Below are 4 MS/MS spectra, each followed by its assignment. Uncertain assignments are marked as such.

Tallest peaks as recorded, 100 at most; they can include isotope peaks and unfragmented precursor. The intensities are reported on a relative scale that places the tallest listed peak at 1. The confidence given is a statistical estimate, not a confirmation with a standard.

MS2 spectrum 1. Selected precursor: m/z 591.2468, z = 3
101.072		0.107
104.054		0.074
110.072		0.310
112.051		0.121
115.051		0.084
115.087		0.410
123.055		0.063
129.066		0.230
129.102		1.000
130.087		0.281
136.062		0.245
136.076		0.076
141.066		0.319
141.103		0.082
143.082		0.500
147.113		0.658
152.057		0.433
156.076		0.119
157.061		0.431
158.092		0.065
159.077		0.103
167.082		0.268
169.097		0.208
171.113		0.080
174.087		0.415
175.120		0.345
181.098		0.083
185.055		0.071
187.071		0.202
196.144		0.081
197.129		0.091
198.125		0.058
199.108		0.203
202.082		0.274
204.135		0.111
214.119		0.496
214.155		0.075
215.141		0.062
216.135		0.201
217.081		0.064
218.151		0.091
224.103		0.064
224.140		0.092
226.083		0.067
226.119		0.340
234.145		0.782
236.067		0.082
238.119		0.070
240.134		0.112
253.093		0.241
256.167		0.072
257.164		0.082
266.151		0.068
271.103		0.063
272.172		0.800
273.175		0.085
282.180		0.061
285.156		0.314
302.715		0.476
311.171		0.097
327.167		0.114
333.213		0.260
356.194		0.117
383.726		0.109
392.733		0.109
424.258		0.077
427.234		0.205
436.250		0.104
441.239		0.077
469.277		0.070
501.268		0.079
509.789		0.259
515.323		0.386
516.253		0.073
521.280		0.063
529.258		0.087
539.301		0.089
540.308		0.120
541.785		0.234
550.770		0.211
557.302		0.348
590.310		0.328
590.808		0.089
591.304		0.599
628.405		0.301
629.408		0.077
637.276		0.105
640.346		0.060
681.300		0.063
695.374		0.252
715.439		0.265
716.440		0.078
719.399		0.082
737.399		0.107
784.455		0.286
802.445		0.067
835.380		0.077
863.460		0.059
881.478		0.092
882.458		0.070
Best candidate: AAAAAAAAAS[Phospho]NET[Phospho]PAPEK
Confidence: 0.90
Share of listed intensity explained: 21%; Protein: Urease accessory protein (NCU01259, Q1K6R4); Position in protein: 97-114; Protein's organism: Neurospora crassa; Precursor neutral mass: 1770.719 Da; Residues the ladder does not order: S10-E17
Assignments: a2 at 115.09, y1-H2O at 129.10, y1-NH3 at 130.09, b2 at 143.08, y1 at 147.11, b3 at 214.12, a4 at 257.16, b4 at 285.16, b5 at 356.19, b6 at 427.23, b9 at 640.35

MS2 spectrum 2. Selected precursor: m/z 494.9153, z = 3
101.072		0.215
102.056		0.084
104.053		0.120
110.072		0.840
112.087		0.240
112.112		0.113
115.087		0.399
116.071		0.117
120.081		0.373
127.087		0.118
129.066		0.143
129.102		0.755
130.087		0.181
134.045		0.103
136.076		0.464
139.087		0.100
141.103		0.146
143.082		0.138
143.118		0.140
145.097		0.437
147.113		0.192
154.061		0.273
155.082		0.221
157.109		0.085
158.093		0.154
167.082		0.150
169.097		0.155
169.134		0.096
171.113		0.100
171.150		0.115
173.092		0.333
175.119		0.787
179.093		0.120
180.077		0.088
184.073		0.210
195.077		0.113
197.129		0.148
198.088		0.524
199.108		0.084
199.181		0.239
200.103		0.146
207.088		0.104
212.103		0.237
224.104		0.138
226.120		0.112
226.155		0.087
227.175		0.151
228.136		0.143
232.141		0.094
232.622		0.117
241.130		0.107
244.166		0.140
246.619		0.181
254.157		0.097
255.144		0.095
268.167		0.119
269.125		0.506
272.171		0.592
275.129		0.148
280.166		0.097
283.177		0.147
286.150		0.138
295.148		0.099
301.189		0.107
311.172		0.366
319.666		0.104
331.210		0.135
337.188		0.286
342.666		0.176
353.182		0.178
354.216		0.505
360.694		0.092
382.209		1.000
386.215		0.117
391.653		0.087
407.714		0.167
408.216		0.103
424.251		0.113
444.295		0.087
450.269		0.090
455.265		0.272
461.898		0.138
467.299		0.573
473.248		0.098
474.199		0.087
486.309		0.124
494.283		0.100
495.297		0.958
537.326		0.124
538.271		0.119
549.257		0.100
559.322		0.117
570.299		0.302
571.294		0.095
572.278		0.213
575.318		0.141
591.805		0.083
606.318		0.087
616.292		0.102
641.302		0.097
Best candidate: RTPS[Phospho]ISTTDLVGR
Confidence: 0.30
Other contenders: RTPSIS[Phospho]TTDLVGR (confidence 0.25); RT[Phospho]PSISTTDLVGR (confidence 0.20); RTPSIST[Phospho]TDLVGR (confidence 0.05)
Protein: ethanolamine-phosphate cytidylyltransferase (NCU04289, Q1K782); Position in protein: 137-149; Protein's organism: Neurospora crassa; Precursor neutral mass: 1481.724 Da
Assignments (best match): R-NH3 immonium at 112.09, y1-H2O at 157.11, y1-NH3 at 158.09, y1 at 175.12, y2 at 232.14, b2-NH3 at 241.13, y5(2+) at 280.17, y3 at 331.21, y4 at 444.30, y5 at 559.32

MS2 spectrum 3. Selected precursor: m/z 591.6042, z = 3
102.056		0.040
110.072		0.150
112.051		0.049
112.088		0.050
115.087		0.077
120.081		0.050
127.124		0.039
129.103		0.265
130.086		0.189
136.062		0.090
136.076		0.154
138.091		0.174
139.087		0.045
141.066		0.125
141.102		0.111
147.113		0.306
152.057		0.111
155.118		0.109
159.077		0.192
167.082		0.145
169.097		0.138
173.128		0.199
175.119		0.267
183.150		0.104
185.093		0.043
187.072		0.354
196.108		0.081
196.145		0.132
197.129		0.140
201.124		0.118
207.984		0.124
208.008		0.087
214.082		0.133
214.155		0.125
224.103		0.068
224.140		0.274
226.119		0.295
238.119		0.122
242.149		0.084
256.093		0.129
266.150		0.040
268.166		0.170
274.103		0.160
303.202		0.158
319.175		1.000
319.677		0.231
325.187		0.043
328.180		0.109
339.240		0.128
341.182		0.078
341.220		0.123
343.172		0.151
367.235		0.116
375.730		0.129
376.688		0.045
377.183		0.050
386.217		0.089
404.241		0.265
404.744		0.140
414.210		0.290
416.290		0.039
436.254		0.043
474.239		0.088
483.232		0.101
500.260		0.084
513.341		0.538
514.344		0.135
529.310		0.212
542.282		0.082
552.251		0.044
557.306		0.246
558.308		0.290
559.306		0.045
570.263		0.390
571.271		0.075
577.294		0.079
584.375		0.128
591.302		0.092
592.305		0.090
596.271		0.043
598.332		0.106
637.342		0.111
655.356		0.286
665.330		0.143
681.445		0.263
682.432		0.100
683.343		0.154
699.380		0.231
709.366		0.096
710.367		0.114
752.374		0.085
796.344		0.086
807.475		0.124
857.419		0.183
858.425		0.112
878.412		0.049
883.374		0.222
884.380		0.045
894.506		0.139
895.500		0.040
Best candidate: RGEASS[Phospho]ISGS[Phospho]PAPLGVK
Confidence: 0.80
Other contenders: RGEAS[Phospho]SISGS[Phospho]PAPLGVK (confidence 0.15)
Protein: Chromodomain helicase (crf6-1, V5IRK0); Position in protein: 1357-1373; Protein's organism: Neurospora crassa; Precursor neutral mass: 1771.791 Da
Assignments (best match): E immonium at 102.06, R-NH3 immonium at 112.09, y1-H2O at 129.10, y1-NH3 at 130.09, y1 at 147.11, int(PAP) at 266.15, int(PLG) at 268.17, y3 at 303.20, y7(2+) at 341.22, b3 at 343.17, int(PLGV) at 367.24, y8-H3PO4(2+) at 375.73, a4 at 386.22, y9-H3PO4(2+) at 404.24, y9-H3PO4(2+) 13C at 404.74, b4 at 414.21, y4 at 416.29, int(PAPLG) at 436.25, b5-H2O at 483.23, y5 at 513.34, y5 13C at 514.34, b6-H3PO4 at 570.26, b6-H3PO4 13C at 571.27, y6 at 584.38, b7-H3PO4 at 683.34, y9-H3PO4 at 807.48, y10-H3PO4 at 894.51

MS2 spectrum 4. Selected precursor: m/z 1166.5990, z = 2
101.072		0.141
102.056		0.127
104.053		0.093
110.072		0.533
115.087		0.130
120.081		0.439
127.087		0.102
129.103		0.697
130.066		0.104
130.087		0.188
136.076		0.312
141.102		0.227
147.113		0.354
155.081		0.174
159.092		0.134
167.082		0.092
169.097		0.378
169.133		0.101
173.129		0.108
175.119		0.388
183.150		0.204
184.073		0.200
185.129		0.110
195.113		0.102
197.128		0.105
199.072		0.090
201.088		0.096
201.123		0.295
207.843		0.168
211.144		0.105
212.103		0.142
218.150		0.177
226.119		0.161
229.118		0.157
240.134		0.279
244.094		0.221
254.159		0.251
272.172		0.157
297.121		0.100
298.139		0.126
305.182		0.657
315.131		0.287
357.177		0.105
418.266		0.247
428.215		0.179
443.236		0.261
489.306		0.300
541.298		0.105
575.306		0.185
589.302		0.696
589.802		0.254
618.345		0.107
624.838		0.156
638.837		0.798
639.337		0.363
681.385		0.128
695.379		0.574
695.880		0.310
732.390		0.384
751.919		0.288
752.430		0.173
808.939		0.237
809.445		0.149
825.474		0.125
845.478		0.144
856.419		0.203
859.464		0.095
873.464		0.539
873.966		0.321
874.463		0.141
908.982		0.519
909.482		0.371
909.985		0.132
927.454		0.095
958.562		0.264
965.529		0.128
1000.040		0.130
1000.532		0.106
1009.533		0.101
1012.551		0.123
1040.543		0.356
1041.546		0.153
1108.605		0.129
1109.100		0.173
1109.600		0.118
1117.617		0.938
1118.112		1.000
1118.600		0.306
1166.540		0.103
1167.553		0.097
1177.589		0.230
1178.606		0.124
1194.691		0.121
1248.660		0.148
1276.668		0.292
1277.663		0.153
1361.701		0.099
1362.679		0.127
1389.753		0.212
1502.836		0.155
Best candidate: VS[Phospho]STLDRDAIHVLINEAISAK
Confidence: 0.80
Other contenders: VSS[Phospho]TLDRDAIHVLINEAISAK (confidence 0.10); VSST[Phospho]LDRDAIHVLINEAISAK (confidence 0.05)
Protein: Coatomer subunit delta (NCU00493, Q7RWT5); Position in protein: 267-287; Protein's organism: Neurospora crassa; Precursor neutral mass: 2331.183 Da
Assignments (best match): E immonium at 102.06, H immonium at 110.07, y1-H2O at 129.10, y1-NH3 at 130.09, y1 at 147.11, b2-H3PO4 at 169.10, int(AI) at 185.13, int(EA) at 201.09, y2-NH3 at 201.12, y2 at 218.15, int(LD) at 229.12, int(NE) at 244.09, int(NEA-H2O) at 297.12, y3 at 305.18, int(NEA) at 315.13, b4-H3PO4 at 357.18, y4 at 418.27, int(INEA) at 428.22, y5 at 489.31, b11-H3PO4(2+) at 589.30, b11-H3PO4(2+) 13C at 589.80, y6 at 618.35, b12-H3PO4(2+) at 638.84, b12-H3PO4(2+) 13C at 639.34, y13-NH3(2+) at 681.39, b13-H3PO4(2+) at 695.38, b13-H3PO4(2+) 13C at 695.88, y7 at 732.39, b14-H3PO4(2+) at 751.92, b15-H3PO4(2+) at 808.94, b15-H3PO4(2+) 13C at 809.45, y15(2+) at 825.47, y8 at 845.48, b8-H3PO4 at 856.42, b16-H3PO4(2+) at 873.46, b16-H3PO4(2+) 13C at 873.97, b16-H3PO4(2+) 13C2 at 874.46, b17-H3PO4(2+) at 908.98, b17-H3PO4(2+) 13C at 909.48, b17-H3PO4(2+) 13C2 at 909.99, b9-H3PO4 at 927.45, y9 at 958.56, b18-H3PO4(2+) at 965.53, b10-H3PO4 at 1040.54, b10-H3PO4 13C at 1041.55, precursor-H3PO4(2+) at 1117.62, precursor-H3PO4(2+) 13C at 1118.11, b11-H3PO4 at 1177.59, y11 at 1194.69, b12-H3PO4 at 1276.67, b12-H3PO4 13C at 1277.66, b13-H3PO4 at 1389.75, b14-H3PO4 at 1502.84

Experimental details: The analysed material came from Neurospora crassa. The peptides result from digestion with trypsin. Instrument: Q Exactive.